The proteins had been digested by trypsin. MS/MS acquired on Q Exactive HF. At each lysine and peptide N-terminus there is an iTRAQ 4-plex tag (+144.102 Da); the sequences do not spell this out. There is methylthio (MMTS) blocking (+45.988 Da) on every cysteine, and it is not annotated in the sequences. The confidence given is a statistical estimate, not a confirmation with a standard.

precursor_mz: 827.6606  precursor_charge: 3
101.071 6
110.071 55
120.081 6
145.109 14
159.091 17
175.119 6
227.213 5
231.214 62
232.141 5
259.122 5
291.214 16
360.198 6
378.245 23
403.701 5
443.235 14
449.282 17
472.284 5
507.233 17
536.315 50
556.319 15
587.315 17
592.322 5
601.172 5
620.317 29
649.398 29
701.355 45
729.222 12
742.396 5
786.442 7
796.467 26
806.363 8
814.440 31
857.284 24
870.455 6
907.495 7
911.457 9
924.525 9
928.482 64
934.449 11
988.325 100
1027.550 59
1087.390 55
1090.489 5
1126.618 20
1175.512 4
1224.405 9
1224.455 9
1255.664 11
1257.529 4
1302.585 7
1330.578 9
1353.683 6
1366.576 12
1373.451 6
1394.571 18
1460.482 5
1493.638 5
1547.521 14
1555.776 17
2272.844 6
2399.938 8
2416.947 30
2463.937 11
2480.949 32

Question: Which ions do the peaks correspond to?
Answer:
immonium Q 101.071
immonium H 110.071
whole tag 145.109
immonium W 159.091
y1 175.119
b1 232.141
b2 360.198
b3-64 443.235
b3 507.233
b4-64 556.319
a4 592.322
y4 601.172
b4 620.317
y5 729.222
b5-64 742.396
y6 857.284
b6-64 870.455
b6 934.449
y7 988.325
y8 1087.390
y9 1224.455
b9 1257.529
b10-64 1330.578
a10 1366.576
y10 1373.451
b10 1394.571
y11 1460.482
b11 1493.638
y12 1547.521
parent 2480.949

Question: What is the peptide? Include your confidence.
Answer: SQM(+15.99)LWQSSCHVMQQQCCR
Assignment confidence: 99%

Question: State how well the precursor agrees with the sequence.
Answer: The calculated value is m/z 827.6606, and the resulting error is 0.0 ppm.

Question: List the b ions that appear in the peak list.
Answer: b1, b2, b3, b4, b6, b9, b10 and b11.

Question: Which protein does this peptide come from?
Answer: Low molecular weight glutenin subunit BP4-22 (GluB3-4, A0A2P1BXV0, Triticum turgidum), residues 201 to 218 (other genes whose proteins hold it: 23).

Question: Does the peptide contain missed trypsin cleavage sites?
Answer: Zero.